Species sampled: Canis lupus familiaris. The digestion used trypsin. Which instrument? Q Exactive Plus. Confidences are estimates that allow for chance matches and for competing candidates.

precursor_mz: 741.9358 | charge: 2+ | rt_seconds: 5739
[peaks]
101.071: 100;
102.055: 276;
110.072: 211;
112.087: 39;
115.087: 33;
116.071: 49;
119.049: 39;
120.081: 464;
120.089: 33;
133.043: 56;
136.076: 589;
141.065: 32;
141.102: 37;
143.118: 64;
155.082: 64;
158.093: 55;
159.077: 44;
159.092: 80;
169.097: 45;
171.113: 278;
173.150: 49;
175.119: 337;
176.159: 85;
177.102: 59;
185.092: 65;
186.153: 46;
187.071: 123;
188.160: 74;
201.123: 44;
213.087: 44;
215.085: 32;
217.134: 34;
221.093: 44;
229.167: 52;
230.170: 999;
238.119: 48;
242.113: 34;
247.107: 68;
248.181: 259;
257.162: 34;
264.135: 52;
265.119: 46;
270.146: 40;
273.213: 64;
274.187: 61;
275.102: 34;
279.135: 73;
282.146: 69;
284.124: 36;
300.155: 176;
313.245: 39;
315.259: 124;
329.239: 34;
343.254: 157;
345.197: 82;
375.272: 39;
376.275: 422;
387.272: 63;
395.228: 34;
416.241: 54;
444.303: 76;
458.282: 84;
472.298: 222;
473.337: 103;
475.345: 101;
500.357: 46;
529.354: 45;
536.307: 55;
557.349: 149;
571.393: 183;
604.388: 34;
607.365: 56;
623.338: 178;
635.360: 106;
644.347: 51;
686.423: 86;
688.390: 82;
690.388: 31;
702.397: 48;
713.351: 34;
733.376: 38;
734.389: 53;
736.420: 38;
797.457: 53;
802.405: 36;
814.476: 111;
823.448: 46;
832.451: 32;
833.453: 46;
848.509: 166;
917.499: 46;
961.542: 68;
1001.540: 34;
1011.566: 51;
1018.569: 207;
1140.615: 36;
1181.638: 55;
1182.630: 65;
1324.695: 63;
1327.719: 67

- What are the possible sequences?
  (+229.16)-IEYPFEVK(+229.16)
Chance of being right: 98%
Other candidates: none in contention

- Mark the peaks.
  - 376.275: y1 +K(+229.16)
- 475.345: y2 +V
- 604.388: y3 +E
- 848.509: y5 +PF
- 1011.566: y6 +Y
- 1140.615: y7 +E
- 343.254: b1 +(+229.16)-I
- 472.298: b2 +E
- 635.360: b3 +Y
- 416.241: y5-NH3++
- 315.259: a1
- 444.303: a2
- 607.365: a3
- 102.055: imm. E
- 120.081: imm. F
- 136.076: imm. Y
- 230.170: cleaved tag

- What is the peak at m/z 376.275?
  You are looking at y1 at m/z 376.275, which corresponds to the last residue (K), charge 1+.

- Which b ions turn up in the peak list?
  b1, b2 and b3.

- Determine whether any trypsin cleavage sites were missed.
  None were missed.